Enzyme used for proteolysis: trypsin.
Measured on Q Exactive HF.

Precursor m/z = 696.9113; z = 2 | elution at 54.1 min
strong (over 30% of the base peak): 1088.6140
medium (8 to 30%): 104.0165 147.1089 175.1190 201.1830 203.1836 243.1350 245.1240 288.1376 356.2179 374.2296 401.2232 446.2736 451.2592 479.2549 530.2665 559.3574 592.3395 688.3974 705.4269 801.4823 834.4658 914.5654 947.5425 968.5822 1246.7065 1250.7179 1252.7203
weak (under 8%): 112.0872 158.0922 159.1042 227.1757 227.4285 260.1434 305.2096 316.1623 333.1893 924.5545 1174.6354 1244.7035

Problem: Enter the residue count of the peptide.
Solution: 9 residues long.

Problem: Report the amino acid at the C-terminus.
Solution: R, arginine.

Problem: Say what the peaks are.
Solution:
  175.1190 y1+
  333.1893 y3+
  446.2736 y4+
  559.3574 y5+
  688.3974 y6+
  801.4823 y7+
  914.5654 y8+
  479.2549 b1+
  592.3395 b2+
  705.4269 b3+
  834.4658 b4+
  947.5425 b5+
  158.0922 y1-NH3+
  245.1240 y2-NH3+
  316.1623 y3-NH3+
  451.2592 a1+
  227.1757 int(LI)
  243.1350 int(IE)
  356.2179 int(LIE)
  112.0872 R-NH3 immonium
  305.2096 tag ion

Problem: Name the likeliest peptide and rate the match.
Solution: [iTRAQ8plex]-C[Propionamide]LIEILASR, probability 90%

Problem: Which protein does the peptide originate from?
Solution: Annexin (A0A8C2RM88), residues 192 to 200; the same sequence is also encoded elsewhere (other genes: 10).

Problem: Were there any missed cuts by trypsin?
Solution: It has none.

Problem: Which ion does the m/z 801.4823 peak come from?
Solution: m/z 801.4823 corresponds to y7+, i.e. the last 7 residues (IEILASR), charge 1+.

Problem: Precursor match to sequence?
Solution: Theoretical m/z 696.9129; mass error -2.4 ppm.